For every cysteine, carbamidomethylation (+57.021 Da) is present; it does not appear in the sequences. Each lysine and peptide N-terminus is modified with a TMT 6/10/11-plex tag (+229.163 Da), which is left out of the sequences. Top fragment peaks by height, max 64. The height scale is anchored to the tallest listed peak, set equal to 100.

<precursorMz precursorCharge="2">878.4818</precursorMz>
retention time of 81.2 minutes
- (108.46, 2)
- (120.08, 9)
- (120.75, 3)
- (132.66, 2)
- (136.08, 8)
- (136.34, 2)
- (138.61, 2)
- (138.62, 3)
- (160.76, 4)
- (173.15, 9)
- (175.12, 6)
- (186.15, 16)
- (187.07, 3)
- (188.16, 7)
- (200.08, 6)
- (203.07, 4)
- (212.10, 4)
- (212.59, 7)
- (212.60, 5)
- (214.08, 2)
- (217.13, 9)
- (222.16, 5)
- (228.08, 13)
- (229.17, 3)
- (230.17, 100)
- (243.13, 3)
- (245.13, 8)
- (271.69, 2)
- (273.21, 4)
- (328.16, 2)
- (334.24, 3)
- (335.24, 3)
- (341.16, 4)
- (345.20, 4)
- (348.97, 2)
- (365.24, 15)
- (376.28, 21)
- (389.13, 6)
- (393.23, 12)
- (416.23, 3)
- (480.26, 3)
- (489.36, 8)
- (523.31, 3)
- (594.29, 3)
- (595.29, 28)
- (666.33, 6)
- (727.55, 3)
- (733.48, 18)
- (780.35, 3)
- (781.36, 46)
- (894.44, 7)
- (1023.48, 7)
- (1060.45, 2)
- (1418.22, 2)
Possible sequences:
#1 YSDADIEPFLK - almost certain, 99%
Mods: only the fixed ones
Monoisotopic mass: 1754.9496 Da
Explained intensity: 69%
From protein: Cytoskeleton-associated protein 5 (CKAP5, Q14008)
Residues: 1860-1870
Protein's organism: Homo sapiens
Measured neutral mass: 1754.949 Da
Residues the ladder does not order: P8-F9
Peak labels:
- (108.46, 2) = n/a
- (120.08, 9) = imm(F)
- (120.75, 3) = n/a
- (132.66, 2) = n/a
- (136.08, 8) = imm(Y)
- (136.34, 2) = n/a
- (138.61, 2) = n/a
- (138.62, 3) = n/a
- (160.76, 4) = n/a
- (173.15, 9) = n/a
- (175.12, 6) = n/a
- (186.15, 16) = n/a
- (187.07, 3) = internal DA
- (188.16, 7) = n/a
- (200.08, 6) = n/a
- (203.07, 4) = internal SD
- (212.10, 4) = n/a
- (212.59, 7) = n/a
- (212.60, 5) = n/a
- (214.08, 2) = n/a
- (217.13, 9) = internal PF-CO
- (222.16, 5) = n/a
- (228.08, 13) = n/a
- (229.17, 3) = n/a
- (230.17, 100) = tag ion
- (243.13, 3) = internal IE
- (245.13, 8) = internal PF
- (271.69, 2) = n/a
- (273.21, 4) = n/a
- (328.16, 2) = n/a
- (334.24, 3) = n/a
- (335.24, 3) = n/a
- (341.16, 4) = n/a
- (345.20, 4) = n/a
- (348.97, 2) = n/a
- (365.24, 15) = a1
- (376.28, 21) = y1
- (389.13, 6) = internal SDAD
- (393.23, 12) = b1
- (416.23, 3) = n/a
- (480.26, 3) = b2
- (489.36, 8) = y2
- (523.31, 3) = n/a
- (594.29, 3) = n/a
- (595.29, 28) = b3
- (666.33, 6) = b4
- (727.55, 3) = n/a
- (733.48, 18) = y4
- (780.35, 3) = n/a
- (781.36, 46) = b5
- (894.44, 7) = b6
- (1023.48, 7) = b7
- (1060.45, 2) = n/a
- (1418.22, 2) = n/a

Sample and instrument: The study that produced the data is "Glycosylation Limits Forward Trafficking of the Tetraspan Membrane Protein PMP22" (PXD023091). Taxon: Homo sapiens. Experimental condition: strain: HEK293; material: cell lysate; treatment: anti-myc co-immunoprecipitation (PMP22 bait); extract: anti-myc immunoprecipitate; method: TMT 6-plex, MudPIT LC-MS/MS. For digestion, trypsin was used. Fragmentation mode: HCD.